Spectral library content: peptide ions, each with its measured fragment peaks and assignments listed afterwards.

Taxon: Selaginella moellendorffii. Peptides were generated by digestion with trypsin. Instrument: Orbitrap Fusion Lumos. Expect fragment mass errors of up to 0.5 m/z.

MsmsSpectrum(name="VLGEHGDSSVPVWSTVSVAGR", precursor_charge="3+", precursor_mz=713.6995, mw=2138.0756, data=[(1177.8, 17.4, "b12"), (982.7, 30.9, "b10 M+1"), (981.7, 55.9, "b10"), (977.9, 27.2), (977.0, 73.0), (963.7, 20.6), (962.7, 24.8, "y9"), (955.0, 23.2), (945.9, 23.6), (927.4, 14.8), (926.4, 23.3), (910.4, 28.4, "b18-H2O^2"), (901.4, 19.0), (897.3, 20.8), (896.3, 50.4), (882.8, 18.4), (870.7, 11.5), (869.8, 28.2, "b17^2"), (860.8, 34.7), (852.2, 11.5), (827.2, 18.0), (826.3, 69.4, "b16^2"), (824.1, 13.3), (818.2, 12.6), (817.3, 65.2, "b16-H2O^2"), (816.1, 13.4), (810.5, 11.4), (809.7, 22.3), (808.3, 33.6), (782.3, 14.1), (777.6, 12.6), (776.6, 37.0, "y8"), (767.7, 38.1), (758.7, 17.2), (726.0, 14.8, "b14^2"), (705.1, 34.6), (704.2, 38.1), (703.2, 30.9), (702.0, 100.0), (701.1, 17.7), (700.0, 14.1), (698.6, 16.8), (697.6, 12.6), (695.7, 24.6), (692.7, 12.2), (691.8, 13.6), (689.6, 22.1, "y7"), (685.3, 12.3), (683.5, 15.6), (682.6, 41.1, "b13^2"), (673.7, 31.4), (670.6, 11.5), (651.8, 21.0), (645.9, 12.6), (602.5, 19.0), (598.1, 46.9), (589.6, 21.3), (588.5, 34.3, "y6"), (580.1, 96.4, "y11^2"), (570.7, 14.4), (562.1, 15.4), (490.4, 12.1, "y5 M+1"), (489.4, 53.0, "y5"), (402.4, 15.1, "y4")])
Est. probability: 0.99

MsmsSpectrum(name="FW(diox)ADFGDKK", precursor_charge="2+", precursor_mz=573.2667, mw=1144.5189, data=[(1017.7, 5.0), (999.7, 8.2, "b8"), (998.7, 5.7, "y8"), (981.7, 7.6), (952.8, 3.5), (951.8, 17.9), (950.7, 34.2), (949.7, 28.5), (934.8, 4.1), (872.5, 11.4, "b7 M+1"), (871.5, 37.8, "b7"), (853.5, 5.5, "b7-H2O"), (838.6, 12.0), (837.6, 29.7), (836.6, 29.1), (797.7, 4.2), (796.6, 3.4), (781.6, 28.8, "y7 M+1"), (780.6, 73.1, "y7"), (762.6, 6.0, "y7-H2O"), (739.6, 5.1), (738.6, 13.7), (737.6, 25.8), (710.5, 8.3, "y6 M+1"), (709.5, 22.5, "y6"), (707.1, 21.2), (700.8, 8.1), (699.5, 6.4, "b5"), (688.5, 4.2), (671.4, 10.5, "a5"), (654.6, 3.5), (609.5, 4.7), (608.5, 9.3), (595.4, 11.0, "y5 M+1"), (594.5, 39.3, "y5"), (564.9, 33.0), (564.1, 51.9, "p-H2O^2"), (561.7, 6.5), (560.0, 6.7), (559.1, 12.6), (556.0, 52.6), (555.2, 100.0), (553.4, 5.8, "b4 M+1"), (552.3, 24.2, "b4"), (541.5, 3.5), (537.4, 3.5), (536.4, 4.6), (527.4, 3.3), (526.3, 5.5), (515.5, 3.7), (499.8, 7.6), (491.5, 7.3), (481.5, 5.0), (448.4, 3.4), (447.4, 5.1, "y4"), (437.2, 7.5, "b3"), (407.4, 6.3), (367.3, 3.8, "b2 M+1"), (366.2, 18.6, "b2"), (309.2, 4.5), (308.2, 16.7), (290.1, 4.9), (275.3, 14.0, "y2"), (195.1, 9.4)])
Est. probability: 0.90